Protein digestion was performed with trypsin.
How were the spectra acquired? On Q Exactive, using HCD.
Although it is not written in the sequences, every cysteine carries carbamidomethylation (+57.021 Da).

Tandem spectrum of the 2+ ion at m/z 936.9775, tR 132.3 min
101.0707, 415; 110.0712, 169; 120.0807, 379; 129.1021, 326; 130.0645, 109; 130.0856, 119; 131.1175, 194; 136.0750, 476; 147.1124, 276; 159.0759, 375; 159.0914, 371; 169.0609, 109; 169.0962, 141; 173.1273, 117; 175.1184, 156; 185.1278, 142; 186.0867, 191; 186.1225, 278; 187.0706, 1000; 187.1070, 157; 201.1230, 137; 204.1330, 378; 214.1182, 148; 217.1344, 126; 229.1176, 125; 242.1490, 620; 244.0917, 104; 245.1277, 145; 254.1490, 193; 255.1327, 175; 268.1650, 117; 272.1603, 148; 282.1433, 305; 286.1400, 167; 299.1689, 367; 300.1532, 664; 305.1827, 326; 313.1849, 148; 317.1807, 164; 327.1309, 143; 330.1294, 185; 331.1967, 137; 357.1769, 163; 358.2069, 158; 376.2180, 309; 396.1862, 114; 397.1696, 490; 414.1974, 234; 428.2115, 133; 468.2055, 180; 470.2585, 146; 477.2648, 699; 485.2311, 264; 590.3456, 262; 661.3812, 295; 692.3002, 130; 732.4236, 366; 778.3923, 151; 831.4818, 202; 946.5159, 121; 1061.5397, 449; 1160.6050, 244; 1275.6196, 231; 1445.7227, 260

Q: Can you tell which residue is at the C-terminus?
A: Residue: lysine (K).

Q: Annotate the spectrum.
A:
  101.0707 immonium Q
  129.1021 y1-18
  130.0856 y1-17
  147.1124 y1
  159.0759 a2
  169.0609 b2-18
  185.1278 int(AL)
  186.0867 int(QG)
  186.1225 y2-18
  187.0706 b2
  187.1070 y2-17
  201.1230 int(LD-28)
  204.1330 y2
  229.1176 int(LD)
  242.1490 int(LQ)
  272.1603 a3
  282.1433 b3-18
  286.1400 int(GLD)
  299.1689 int(LQG)
  300.1532 b3
  305.1827 y3
  313.1849 int(ALQ)
  330.1294 int(DVD)
  357.1769 int(DVAA)
  358.2069 y4-18
  376.2180 y4
  414.1974 int(QGLD)
  428.2115 b4
  468.2055 b5-17
  477.2648 y5
  485.2311 b5
  590.3456 y6
  661.3812 y7
  732.4236 y8
  778.3923 y16-18^2
  831.4818 y9
  946.5159 y10
  1061.5397 y11
  1160.6050 y12
  1275.6196 y13
  1445.7227 y15

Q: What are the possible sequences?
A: DALQGLDVDDVAALTATGK
Est. probability: 0.99

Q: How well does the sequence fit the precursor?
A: Computed m/z 936.9811, giving -3.8 ppm error.

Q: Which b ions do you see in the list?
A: b2, b3, b4 and b5.

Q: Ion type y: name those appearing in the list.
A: y1, y2, y3, y4, y5, y6, y7, y8, y9, y10, y11, y12, y13 and y15.

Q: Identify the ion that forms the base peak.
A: It is b2 at m/z 187.0706: the first 2 residues (DA), charge 1+.